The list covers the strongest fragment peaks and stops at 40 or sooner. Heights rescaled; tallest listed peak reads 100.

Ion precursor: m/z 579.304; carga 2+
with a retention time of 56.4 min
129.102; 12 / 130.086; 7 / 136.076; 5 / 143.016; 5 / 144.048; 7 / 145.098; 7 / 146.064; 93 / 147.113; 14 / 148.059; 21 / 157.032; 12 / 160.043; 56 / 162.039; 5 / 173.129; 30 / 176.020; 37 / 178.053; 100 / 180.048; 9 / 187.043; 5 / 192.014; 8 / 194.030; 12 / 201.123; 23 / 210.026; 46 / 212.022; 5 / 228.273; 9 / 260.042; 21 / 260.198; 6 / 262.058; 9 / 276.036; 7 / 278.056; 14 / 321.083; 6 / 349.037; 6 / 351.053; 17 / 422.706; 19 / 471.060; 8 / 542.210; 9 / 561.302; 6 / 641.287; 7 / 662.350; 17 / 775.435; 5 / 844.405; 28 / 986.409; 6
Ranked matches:
1. SIIPEDEAVGK (confidence 90%)
Chemical formula: C50H84N12O19
Intensity explained: 19%
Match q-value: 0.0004
Neutral mass: 1156.593 Da
Fragment assignments: [(129.10, "y1-H2O"), (130.09, "y1-NH3"), (147.11, "y1"), (173.13, "a2"), (201.12, "b2"), (422.71, "y8++"), (844.41, "y8")]

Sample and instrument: The sample was prepared from Temnothorax nylanderi. enzyme=trypsin. Spectra were recorded on Q Exactive HF using HCD fragmentation.